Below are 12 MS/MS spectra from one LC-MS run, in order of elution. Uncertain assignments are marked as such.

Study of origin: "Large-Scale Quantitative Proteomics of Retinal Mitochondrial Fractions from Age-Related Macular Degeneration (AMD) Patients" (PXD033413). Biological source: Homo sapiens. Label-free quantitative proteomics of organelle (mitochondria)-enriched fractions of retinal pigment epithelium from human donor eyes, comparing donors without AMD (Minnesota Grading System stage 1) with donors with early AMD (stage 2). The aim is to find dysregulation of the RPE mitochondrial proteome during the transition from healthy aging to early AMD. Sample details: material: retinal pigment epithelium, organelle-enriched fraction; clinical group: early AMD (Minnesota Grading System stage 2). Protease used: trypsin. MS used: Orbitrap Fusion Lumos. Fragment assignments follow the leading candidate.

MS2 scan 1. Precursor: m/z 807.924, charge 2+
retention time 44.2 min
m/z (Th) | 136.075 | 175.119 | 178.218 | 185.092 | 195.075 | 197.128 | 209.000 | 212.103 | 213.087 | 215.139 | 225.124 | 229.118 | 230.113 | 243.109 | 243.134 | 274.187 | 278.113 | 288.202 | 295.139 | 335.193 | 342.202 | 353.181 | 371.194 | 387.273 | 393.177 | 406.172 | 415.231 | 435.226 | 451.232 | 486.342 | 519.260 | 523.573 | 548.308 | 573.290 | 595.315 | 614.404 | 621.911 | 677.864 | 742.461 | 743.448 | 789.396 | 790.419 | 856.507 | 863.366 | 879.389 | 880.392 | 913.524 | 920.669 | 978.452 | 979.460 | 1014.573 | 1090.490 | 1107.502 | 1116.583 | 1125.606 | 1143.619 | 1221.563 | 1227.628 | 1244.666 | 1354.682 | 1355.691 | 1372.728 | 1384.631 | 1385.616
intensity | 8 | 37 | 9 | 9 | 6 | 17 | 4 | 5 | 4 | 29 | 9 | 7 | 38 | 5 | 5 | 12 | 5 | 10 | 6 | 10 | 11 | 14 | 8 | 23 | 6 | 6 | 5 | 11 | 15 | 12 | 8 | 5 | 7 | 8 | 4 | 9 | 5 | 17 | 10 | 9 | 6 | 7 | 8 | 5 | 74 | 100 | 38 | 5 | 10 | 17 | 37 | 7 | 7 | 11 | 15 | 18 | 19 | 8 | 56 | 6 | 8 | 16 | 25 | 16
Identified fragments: y1 +R (175.119), y2 +V (274.187), y3 +L (387.273), y4 +V (486.342), y5 +Q (614.404), y6 +Q (742.461), y7 +N (856.507), y8 +G (913.524), y9 +T (1014.573), y10 +T[Formyl] (1143.619), y11 +T (1244.666), y12 +Q (1372.728), b2 +EI (243.134), b3 +Q (371.194), y10-H2O (1125.606), y11-NH3 (1227.628), y12-NH3 (1355.691), y12-H2O++ (677.864), b2-H2O (225.124), b3-H2O (353.181), a2 (215.139), int. QT-H2O (212.103), int. QT (230.113), int. NQ (243.109)
Sequence: EIQTT[Formyl]TGNQQVLVR [highly likely, 90%]
Neutral mass: 1613.833 Da

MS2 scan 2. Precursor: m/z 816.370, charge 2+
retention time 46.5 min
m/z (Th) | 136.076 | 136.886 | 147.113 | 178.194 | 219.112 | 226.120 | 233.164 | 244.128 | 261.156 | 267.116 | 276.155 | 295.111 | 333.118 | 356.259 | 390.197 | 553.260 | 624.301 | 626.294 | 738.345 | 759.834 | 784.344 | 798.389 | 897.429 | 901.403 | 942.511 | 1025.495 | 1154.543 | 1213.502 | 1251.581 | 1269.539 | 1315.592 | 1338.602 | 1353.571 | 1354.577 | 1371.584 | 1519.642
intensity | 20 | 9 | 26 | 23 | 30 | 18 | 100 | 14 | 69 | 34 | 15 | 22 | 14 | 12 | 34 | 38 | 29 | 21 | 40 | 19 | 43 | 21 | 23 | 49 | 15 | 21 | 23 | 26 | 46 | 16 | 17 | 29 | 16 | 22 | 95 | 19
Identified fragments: y1 +K (147.113), y2 +E (276.155), y3 +N (390.197), y4 +Y (553.260), y5 +A (624.301), y6 +N (738.345), y7 +Y (901.403), y10 +D[Dehydrated]SQ (1213.502), y12 +GT (1371.584), y13++ +F (759.834), b2 +IF (261.156), y12-H2O (1353.571), y12-NH3 (1354.577), a2 (233.164), immonium Y (136.076)
Sequence: IFGTD[Dehydrated]SQYNAYNEK [more likely than not, 70%]; else IFGTDS[Dehydrated]QYNAYNEK [less likely, 15%]; else something unlisted [less likely, 15%]
The doubt is over which residue is modified.
Neutral mass: 1630.725 Da

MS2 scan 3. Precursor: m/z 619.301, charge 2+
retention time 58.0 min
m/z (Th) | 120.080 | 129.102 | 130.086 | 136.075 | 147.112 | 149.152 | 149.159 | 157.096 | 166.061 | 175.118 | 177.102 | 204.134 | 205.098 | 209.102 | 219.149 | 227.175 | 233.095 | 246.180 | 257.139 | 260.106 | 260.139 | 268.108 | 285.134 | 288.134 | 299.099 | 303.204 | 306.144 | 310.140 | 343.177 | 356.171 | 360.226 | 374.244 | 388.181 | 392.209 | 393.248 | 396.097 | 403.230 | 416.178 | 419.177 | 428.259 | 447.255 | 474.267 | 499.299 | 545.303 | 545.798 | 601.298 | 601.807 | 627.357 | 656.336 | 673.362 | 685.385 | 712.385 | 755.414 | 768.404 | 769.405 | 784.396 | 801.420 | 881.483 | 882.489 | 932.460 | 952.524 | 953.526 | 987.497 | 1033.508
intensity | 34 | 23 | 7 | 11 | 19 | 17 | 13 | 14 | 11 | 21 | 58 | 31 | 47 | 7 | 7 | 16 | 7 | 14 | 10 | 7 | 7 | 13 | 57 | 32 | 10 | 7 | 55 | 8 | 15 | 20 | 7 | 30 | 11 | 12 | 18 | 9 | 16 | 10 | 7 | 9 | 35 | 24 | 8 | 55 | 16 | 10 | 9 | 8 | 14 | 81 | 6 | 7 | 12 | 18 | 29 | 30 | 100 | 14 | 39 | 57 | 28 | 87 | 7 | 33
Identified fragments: y1 +R (175.118), y3 +S[Formyl]L (403.230), y4 +A (474.267), y5 +A (545.303), y6 +Q (673.362), y7 +Q (801.420), y8 +M (932.460), y9 +T (1033.508), b2 +GF (205.098), b3 +T (306.144), y6-NH3 (656.336), y7-NH3 (784.396), y7-H2O++ (392.209), b3-H2O (288.134), b4-H2O (419.177), a2 (177.102), int. TM (233.095), int. MQ (260.106), immonium F (120.080)
Sequence: GFTMQQAAS[Formyl]LR [highly likely, 90%]
Neutral mass: 1236.587 Da

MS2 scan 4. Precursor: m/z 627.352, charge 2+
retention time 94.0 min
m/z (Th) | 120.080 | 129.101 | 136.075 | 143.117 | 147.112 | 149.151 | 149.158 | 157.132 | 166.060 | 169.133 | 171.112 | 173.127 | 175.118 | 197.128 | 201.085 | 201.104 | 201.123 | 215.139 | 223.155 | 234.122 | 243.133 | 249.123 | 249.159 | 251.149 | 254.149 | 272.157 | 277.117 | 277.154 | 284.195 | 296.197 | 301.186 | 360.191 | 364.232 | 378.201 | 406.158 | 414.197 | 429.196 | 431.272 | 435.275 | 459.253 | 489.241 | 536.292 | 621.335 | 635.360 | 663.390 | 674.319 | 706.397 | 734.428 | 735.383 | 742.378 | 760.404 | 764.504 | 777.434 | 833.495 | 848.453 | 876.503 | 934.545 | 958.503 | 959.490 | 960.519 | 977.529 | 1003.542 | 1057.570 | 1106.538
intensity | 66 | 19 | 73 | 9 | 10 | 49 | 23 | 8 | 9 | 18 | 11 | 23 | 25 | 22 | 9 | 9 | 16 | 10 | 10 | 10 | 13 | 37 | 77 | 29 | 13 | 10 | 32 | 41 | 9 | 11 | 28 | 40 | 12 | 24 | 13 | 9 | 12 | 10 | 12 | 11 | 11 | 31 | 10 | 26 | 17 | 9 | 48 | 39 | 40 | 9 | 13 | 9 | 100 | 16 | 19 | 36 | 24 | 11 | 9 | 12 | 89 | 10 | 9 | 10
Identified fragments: no ion series assigned
Sequence: unassigned
Neutral mass: 1252.689 Da

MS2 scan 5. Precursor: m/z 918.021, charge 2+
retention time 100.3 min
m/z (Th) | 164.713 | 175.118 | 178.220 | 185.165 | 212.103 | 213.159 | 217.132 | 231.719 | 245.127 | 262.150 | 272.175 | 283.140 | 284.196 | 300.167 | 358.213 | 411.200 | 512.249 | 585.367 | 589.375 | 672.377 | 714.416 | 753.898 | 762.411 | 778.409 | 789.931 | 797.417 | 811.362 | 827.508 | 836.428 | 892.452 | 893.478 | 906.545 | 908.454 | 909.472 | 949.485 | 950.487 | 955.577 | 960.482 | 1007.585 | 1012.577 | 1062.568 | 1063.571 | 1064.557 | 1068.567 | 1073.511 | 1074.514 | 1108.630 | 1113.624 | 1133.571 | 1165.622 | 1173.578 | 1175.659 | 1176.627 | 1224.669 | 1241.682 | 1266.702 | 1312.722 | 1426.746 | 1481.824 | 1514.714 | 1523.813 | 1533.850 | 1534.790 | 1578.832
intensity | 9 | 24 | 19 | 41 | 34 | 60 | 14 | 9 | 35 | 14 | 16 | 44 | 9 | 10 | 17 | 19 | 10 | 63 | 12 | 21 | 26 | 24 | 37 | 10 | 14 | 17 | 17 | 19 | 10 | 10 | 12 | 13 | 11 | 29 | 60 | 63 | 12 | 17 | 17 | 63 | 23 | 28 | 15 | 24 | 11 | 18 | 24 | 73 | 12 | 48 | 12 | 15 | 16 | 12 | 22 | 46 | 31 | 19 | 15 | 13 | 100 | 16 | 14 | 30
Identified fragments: y1 +R (175.118), y2 +S (262.150), y5 +PLL (585.367), y6 +E (714.416), y9 +GQL (1012.577), y10 +T (1113.624), y11 +Q (1241.682), y12 +A (1312.722), y14 +PN (1523.813), y14++ (762.411), b2 +LV (213.159), y2-NH3 (245.127), y14-NH3++ (753.898), a2 (185.165), int. PN (212.103), int. PNA (283.140), int. PNAQ (411.200), int. PNAQT (512.249)
Sequence: LVVPNAQTGQLEPLLSR [almost certain, 99%]
Neutral mass: 1834.027 Da

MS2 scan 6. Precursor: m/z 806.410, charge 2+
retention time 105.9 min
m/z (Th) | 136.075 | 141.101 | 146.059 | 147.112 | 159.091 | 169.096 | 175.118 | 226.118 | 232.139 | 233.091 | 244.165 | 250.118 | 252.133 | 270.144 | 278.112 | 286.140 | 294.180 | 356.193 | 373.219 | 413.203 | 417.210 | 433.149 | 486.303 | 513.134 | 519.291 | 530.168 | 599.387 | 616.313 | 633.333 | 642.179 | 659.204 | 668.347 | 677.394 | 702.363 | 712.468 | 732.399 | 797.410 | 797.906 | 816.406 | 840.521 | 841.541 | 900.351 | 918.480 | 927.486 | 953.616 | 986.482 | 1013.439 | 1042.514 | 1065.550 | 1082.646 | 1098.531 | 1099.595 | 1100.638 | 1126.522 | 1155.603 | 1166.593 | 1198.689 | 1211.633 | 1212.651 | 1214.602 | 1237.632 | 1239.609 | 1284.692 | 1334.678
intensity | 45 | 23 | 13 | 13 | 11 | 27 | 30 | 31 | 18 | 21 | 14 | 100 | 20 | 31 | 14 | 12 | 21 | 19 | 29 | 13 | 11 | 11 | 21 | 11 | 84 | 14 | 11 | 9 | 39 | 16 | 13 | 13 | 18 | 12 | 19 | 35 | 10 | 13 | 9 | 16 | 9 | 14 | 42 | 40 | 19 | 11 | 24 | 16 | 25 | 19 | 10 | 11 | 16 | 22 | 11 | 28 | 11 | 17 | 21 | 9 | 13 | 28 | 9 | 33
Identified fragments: y1 +R (175.118), y3 +PT (373.219), y4 +L (486.303), y5 +I (599.387), y6 +L (712.468), y7 +Q (840.521), y8 +I (953.616), y9 +E (1082.646), y11++ +RD (677.394), b4 (530.168), b5 +E (659.204), b7 +IQ (900.351), b8 +L (1013.439), b9 +I (1126.522), b10 +L (1239.609), y3-NH3 (356.193), b4-NH3 (513.134), b5-NH3 (642.179), a9 (1098.531), precursor-H2O++ (797.410), precursor-NH3++ (797.906)
Sequence: C[Pyro-carbamidomethyl]DRDEIQLILPTR [more likely than not, 75%]; else something unlisted [less likely, 25%]
Neutral mass: 1610.805 Da

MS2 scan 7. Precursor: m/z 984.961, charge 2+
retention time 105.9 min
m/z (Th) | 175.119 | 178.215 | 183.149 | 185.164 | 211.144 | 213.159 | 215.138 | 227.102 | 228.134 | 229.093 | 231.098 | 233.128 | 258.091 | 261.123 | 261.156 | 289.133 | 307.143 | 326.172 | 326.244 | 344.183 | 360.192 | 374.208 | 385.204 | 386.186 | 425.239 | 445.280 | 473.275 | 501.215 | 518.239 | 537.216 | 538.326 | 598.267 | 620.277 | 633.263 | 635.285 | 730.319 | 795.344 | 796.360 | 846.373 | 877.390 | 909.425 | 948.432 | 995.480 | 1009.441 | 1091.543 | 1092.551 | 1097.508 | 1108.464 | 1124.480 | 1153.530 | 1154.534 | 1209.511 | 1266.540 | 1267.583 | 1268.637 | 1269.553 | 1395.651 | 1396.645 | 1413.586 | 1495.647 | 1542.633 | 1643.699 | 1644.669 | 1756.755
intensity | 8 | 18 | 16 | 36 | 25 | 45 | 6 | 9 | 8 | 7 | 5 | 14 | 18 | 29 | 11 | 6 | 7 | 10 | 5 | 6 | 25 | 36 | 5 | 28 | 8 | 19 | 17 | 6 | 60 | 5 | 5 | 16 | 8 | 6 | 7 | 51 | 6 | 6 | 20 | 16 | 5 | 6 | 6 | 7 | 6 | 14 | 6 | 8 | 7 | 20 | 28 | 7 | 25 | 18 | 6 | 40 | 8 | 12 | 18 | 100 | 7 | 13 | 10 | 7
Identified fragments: y2 +KN (261.156), y4 +PC[Carbamidomethyl] (518.239), y5 +D (633.263), y6 +P (730.319), y7 +F (877.390), y8 +A (948.432), y9 +C[Carbamidomethyl] (1108.464), y10 +T (1209.511), y11 +G (1266.540), y12 +F (1413.586), y13 +E (1542.633), y14 +T (1643.699), y15 +I (1756.755), b2 +IV (213.159), b3 +I (326.244), b10 (1092.551), y4-NH3 (501.215), b5-H2O (538.326), a2 (185.164), int. ITE-H2O (326.172), int. ITE (344.183), int. PC[Carbamidomethyl]K (386.186), int. PDPC[Carbamidomethyl]K (598.267)
Sequence: IVITEFGTC[Carbamidomethyl]AFPDPC[Carbamidomethyl]KN [almost certain, 99%]
Neutral mass: 1967.907 Da

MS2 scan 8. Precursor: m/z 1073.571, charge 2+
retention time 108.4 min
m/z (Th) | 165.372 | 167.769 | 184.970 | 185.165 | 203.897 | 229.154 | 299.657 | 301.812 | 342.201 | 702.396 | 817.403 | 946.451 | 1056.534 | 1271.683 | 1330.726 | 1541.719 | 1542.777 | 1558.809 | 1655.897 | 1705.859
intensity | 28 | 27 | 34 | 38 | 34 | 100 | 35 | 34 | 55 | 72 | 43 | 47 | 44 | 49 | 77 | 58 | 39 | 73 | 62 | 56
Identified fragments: y6 (702.396), y7 +N[Deamidated] (817.403), y8 +E (946.451), y11 +VLL (1271.683), y14 +GTE (1558.809), y15 +F (1705.859), b3 +IVE (342.201), a2 (185.165)
Sequence: IVEVFGTEVLLEN[Deamidated]GDINRK [highly likely, 85%]; else something unlisted [less likely, 15%]
Neutral mass: 2145.127 Da

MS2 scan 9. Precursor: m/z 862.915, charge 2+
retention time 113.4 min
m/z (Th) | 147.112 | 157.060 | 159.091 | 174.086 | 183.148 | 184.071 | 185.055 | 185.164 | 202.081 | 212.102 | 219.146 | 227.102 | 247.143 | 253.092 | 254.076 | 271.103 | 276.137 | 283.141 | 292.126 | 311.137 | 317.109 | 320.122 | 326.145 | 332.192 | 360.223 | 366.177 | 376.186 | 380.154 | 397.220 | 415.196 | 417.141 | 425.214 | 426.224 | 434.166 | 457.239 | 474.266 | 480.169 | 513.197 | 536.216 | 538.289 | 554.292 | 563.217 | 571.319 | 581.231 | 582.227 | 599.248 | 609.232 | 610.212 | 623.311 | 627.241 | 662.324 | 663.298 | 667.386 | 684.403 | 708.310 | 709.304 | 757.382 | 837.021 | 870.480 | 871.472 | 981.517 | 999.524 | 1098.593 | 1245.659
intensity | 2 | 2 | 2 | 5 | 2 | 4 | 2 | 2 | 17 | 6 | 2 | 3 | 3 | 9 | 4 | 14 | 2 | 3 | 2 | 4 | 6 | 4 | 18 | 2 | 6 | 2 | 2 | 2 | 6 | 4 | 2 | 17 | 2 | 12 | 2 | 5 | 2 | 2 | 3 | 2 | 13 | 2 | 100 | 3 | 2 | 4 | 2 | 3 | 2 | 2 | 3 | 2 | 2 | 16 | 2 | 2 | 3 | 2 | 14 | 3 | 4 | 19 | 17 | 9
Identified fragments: y1 +K (147.112), y3 +NV (360.223), y4 +N (474.266), y5 +P (571.319), y6 +I (684.403), y7 +W (870.480), y8 +E (999.524), y9 +V (1098.593), y10 +F (1245.659), b2 +NS (202.081), b3 +S[Formyl] (317.109), b4 +Y (480.169), b5 +F (627.241), y4-NH3 (457.239), y5-NH3 (554.292), y8-H2O (981.517), b2-H2O (184.071), b2-NH3 (185.055), b5-H2O (609.232), b5-NH3 (610.212), a2 (174.086), a5 (599.248), int. PN (212.102), int. FV (247.143), int. YF-CO (283.141), int. YF (311.137), int. PNN (326.145), int. FVE (376.186), int. WIP (397.220), int. VEW (415.196), int. PNNV (425.214), int. SS[Formyl]YF (513.197), immonium W (159.091)
Sequence: NSS[Formyl]YFVEWIPNNVK [highly likely, 85%]; else something unlisted [less likely, 15%]
Neutral mass: 1723.815 Da

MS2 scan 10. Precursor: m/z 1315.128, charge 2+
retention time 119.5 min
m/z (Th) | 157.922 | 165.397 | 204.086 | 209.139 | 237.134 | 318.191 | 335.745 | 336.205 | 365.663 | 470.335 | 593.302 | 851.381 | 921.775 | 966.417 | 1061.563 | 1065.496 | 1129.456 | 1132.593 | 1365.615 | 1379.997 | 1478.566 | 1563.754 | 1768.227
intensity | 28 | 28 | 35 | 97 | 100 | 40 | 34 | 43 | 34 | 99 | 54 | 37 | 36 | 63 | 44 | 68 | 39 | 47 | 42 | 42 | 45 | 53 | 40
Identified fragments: y4 (470.335), y9 (1061.563), y10 +A (1132.593), y14 (1563.754), b2 +HV (237.134), b3 +V (336.205), b5 +QE (593.302), b7 +EE (851.381), b8 +D (966.417), b9 +V (1065.496), b12 +QTA (1365.615), b3-H2O (318.191), a2 (209.139)
Sequence: HVVQEEEDVQTAMAC[Carbamidomethyl]LASC[Carbamidomethyl]PLLK selected as M+1 [highly likely, 90%]
Neutral mass: 2628.241 Da (M+1 peak)

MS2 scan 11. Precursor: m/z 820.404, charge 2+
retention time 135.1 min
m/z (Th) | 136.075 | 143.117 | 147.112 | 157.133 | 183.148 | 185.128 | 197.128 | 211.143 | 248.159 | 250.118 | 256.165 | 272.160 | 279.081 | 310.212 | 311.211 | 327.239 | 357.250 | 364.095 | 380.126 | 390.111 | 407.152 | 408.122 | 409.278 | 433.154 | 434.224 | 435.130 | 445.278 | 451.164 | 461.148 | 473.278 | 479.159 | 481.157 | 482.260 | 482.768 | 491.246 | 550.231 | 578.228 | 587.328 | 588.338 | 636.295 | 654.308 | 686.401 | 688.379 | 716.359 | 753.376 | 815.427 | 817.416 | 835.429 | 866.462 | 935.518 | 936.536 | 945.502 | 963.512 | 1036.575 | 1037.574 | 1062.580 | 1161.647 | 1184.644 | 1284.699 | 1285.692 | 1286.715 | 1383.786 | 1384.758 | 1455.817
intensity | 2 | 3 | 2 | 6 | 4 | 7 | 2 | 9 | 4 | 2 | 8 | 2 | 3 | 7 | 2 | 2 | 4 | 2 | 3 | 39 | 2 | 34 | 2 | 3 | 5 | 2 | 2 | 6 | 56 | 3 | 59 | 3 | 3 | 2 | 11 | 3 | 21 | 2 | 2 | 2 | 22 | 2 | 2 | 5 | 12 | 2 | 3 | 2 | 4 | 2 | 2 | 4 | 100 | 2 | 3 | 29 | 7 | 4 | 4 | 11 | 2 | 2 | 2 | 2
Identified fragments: y1 +K (147.112), y2 +T (248.159), y4 +GE (434.224), y5 +G (491.246), y6 +Y (654.308), y7 +V (753.376), y8 +L (866.462), y9 +P (963.512), y9++ (482.260), y10 +V (1062.580), y11 +V (1161.647), b3 +C[Pyro-carbamidomethyl]YT (408.122), b4 +A (479.159), b5 +V (578.228), y6-H2O (636.295), y9-H2O (945.502), b3-H2O (390.111), b4-H2O (461.148), a2 (279.081), a3 (380.126), a4 (451.164), a5 (550.231), int. PL-CO (183.148), int. VP (197.128), int. PL (211.143), int. TAV (272.160), int. VPL (310.212), int. VVPL (409.278), int. PLVY (473.278), immonium Y (136.075)
Sequence: C[Pyro-carbamidomethyl]YTAVVPLVYGGETK [more likely than not, 70%]; else something unlisted [less likely, 30%]
Neutral mass: 1638.793 Da

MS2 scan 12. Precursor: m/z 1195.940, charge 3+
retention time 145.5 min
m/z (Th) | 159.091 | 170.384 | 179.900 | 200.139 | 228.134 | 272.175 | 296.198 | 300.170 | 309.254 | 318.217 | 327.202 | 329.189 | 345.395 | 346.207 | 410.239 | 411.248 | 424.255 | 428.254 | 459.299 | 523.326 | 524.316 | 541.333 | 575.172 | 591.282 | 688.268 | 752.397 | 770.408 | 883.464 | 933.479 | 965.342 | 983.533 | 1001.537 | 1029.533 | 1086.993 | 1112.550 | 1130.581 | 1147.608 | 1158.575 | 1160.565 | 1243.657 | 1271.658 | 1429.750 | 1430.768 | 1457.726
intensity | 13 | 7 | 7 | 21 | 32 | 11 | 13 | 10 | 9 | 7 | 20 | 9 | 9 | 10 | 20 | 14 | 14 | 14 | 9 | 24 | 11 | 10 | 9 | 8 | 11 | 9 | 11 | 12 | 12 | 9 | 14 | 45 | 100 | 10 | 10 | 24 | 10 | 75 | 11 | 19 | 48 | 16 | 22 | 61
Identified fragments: y2 +PR (272.175), y3 +G (329.189), y5 +FS[Formyl] (591.282), y9 (1029.533), y10 +E (1158.575), y11 +L (1271.658), y12 +W (1457.726), b2 +NL (228.134), b3 +V (327.202), b4 +T (428.254), b5 +L (541.333), b4-H2O (410.239), b5-H2O (523.326), a2 (200.139), int. IW (300.170), immonium W (159.091)
Sequence: NLVTLPNTTATAILC[Carbamidomethyl]SDETIWLEPEVLFS[Formyl]GPR [less likely, 35%]; else something unlisted [more likely than not, 65%]
Neutral mass: 3584.798 Da